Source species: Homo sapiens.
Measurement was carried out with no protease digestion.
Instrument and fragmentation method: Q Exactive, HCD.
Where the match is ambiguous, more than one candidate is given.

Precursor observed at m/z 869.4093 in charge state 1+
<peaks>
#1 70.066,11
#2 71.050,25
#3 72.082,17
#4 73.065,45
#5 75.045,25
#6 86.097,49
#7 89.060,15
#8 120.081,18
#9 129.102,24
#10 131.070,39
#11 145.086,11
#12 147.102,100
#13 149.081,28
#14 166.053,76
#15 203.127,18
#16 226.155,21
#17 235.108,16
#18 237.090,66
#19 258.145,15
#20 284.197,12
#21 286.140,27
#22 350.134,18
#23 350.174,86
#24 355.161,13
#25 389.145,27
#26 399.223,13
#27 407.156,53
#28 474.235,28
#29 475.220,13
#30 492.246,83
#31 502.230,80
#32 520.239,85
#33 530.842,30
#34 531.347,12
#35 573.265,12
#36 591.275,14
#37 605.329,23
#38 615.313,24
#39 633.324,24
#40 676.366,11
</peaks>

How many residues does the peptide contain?
It has 8 residues.

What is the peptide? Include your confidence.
{"SFDGIIAM[Oxidation]": 0.98}

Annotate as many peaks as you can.
350.174 → y3
520.239 → b5
492.246 → a5
502.230 → b5-H2O
166.053 → y1
237.090 → y2
407.156 → b4
86.097 → imm(L/I)
389.145 → b4-H2O
286.140 → DGI internal
615.313 → b6-H2O
633.324 → b6
605.329 → a6
350.134 → b3
120.081 → imm(F)
235.108 → b2
399.223 → DGII internal
284.197 → GII internal

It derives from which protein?
Transcription elongation factor SPT4 (SUPT4H1, P63272), residues 56 to 63.

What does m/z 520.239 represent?
m/z 520.239 = b5; the first 5 residues (SFDGI), charge 1+.

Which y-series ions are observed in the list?
y1, y2 and y3.